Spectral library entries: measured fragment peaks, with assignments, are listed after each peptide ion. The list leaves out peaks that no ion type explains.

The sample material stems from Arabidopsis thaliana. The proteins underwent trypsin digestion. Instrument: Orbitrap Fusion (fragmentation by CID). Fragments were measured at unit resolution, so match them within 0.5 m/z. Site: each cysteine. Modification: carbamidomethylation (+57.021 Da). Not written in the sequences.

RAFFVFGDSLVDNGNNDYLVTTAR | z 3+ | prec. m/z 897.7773
(448.11;999) (y4+),
(547.15;484) (y5+),
(621.42;455) (b5+),
(660.39;782) (y6+),
(734.89;565) (b13++),
(763.33;379) (b14++),
(806.46;444) (y7-NH3+),
(823.47;345) (y7+),
(832.90;604) (y15++),
(876.79;604) (y16++),
(933.76;662) (y17++),
(1072.94;468) (b19++),
(1122.95;646) (b20++),
(1140.59;418) (b10+)
Assignment confidence: firm, 99%